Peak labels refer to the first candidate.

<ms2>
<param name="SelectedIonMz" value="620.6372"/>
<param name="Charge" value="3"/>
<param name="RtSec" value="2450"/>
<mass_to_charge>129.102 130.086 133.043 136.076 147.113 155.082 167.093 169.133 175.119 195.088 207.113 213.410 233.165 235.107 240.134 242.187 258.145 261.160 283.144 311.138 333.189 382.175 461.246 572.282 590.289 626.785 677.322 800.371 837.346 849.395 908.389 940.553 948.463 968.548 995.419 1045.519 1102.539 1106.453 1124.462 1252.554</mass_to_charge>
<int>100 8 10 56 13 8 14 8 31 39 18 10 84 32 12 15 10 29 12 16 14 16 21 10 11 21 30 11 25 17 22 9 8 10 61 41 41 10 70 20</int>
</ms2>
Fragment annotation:
175.119 y1
333.189 y3
461.246 y4
590.289 y5
677.322 y6
837.346 y7
908.389 y8
995.419 y9
1124.462 y10
1252.554 y11
626.785 y11++
800.371 y14++
261.160 b2
572.282 y5-H2O
1106.453 y10-H2O
233.165 a2
207.113 int YA-CO
235.107 int YA
240.134 int KE-H2O
242.187 int LK
258.145 int KE
283.144 int FY-CO
311.138 int FY
382.175 int FYA
133.043 imm C(cam)
136.076 imm Y
Shortlist:
1. IFYALKESAC(cam)SEQSAR, probability 99%
Formula: C80H126N22O27S; Monoisotopic mass: 1858.8883 Da; Cleavages seen: 11 of 15; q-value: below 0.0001; Observed mass: 1858.890 Da; Stretches of unproven order: I1-F2, Y3-L5, S14-A15

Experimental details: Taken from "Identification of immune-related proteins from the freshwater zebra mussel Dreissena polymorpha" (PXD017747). Species sampled: Dreissena polymorpha. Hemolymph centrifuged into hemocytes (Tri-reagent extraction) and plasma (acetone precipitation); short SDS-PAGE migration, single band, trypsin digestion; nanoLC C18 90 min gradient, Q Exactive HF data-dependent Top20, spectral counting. Protease for the digest: trypsin. Instrument used: Q Exactive HF.